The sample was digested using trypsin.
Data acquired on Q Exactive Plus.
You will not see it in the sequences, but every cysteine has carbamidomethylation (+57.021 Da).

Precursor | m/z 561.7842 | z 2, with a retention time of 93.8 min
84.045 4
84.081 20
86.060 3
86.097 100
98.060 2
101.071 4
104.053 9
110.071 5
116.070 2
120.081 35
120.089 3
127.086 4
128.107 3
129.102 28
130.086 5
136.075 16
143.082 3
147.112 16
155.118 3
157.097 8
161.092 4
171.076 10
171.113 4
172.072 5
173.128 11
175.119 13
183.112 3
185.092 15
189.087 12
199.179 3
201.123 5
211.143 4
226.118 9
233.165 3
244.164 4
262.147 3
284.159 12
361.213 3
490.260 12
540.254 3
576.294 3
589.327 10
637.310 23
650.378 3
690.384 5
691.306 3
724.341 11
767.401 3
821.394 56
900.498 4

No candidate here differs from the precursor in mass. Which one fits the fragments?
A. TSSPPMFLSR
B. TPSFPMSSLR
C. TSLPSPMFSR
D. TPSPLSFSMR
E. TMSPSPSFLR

C: TSLPSPMFSR. Number of matched b and y ions: 3 for A, 1 for B, 7 for C, 2 for D and 1 for E.

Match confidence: almost certain
Labelled peaks:
ion	m/z
imm. L/I	86.097
imm. M	104.053
imm. F	120.081
int(PS-CO)	157.097
a(2)	161.092
b(2)-H2O	171.076
int(SL-CO)	173.128
y(1)	175.119
int(SL-H2O)	183.112
int(PS)	185.092
b(2)	189.087
int(SL)	201.123
int(LP)	211.143
y(2)	262.147
b(3)-H2O	284.159
y(4)	540.254
y(5)	637.310
y(6)	724.341
y(7)	821.394